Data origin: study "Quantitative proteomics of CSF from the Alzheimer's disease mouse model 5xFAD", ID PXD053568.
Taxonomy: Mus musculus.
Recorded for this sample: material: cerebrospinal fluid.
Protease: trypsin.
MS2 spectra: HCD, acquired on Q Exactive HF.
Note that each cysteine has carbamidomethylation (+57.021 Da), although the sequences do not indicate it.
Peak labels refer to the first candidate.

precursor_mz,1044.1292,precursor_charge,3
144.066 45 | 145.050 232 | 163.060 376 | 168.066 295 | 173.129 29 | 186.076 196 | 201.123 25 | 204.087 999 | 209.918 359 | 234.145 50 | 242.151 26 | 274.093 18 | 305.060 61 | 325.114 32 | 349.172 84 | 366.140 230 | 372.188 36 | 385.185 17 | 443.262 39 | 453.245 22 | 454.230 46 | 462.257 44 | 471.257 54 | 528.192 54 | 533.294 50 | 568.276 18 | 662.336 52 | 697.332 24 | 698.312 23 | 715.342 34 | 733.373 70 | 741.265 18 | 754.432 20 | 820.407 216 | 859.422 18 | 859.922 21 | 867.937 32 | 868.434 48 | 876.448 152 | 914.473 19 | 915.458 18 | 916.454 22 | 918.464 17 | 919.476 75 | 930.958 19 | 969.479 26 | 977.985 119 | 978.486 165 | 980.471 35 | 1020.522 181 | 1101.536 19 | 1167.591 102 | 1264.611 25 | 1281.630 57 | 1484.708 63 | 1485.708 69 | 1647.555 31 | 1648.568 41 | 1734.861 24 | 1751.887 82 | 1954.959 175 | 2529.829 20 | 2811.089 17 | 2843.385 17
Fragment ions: 234.145 is y2, 349.172 is y3, 462.257 is y4, 533.294 is y5, 662.336 is y6, 733.373 is y7, 820.407 is y8, 919.476 is y9, 1020.522 is y10, 1167.591 is y11, 1281.630 is y12, 201.123 is b2, 372.188 is b4, 471.257 is b5, 1264.611 is y12-NH3, 453.245 is b5-H2O, 454.230 is b5-NH3, 568.276 is b6-NH3, 715.342 is b7-NH3, 914.473 is b9-H2O, 915.458 is b9-NH3, 173.129 is a2, 443.262 is a5, 144.066 is ox HexNAc fragment, 168.066 is ox HexNAc-2H2O, 186.076 is ox HexNAc-H2O, 204.087 is ox HexNAc, 366.140 is ox HexHexNAc, 528.192 is ox Hex2HexNAc, 876.448 is Y0(2+), 977.985 is Y1(2+), 1751.887 is Y0, 1954.959 is Y1, 385.185 is GNVN internal, 978.486 is Y1(2+) isotope
Interpretation: SLGNVN[Glycan:HexNAc2Hex6]FTVSAEALDSK
Conf.: good, 90%
Formula: C127H208N22O68; Theoretical neutral mass: 3129.3494 Da; Precursor mass error: +5.2 ppm; Matched intensity: 69%; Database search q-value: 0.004; Protein: Alpha-2-macroglobulin-P (A2m, Q6GQT1); Protein's organism: Mus musculus; Measured neutral mass: 3129.366 Da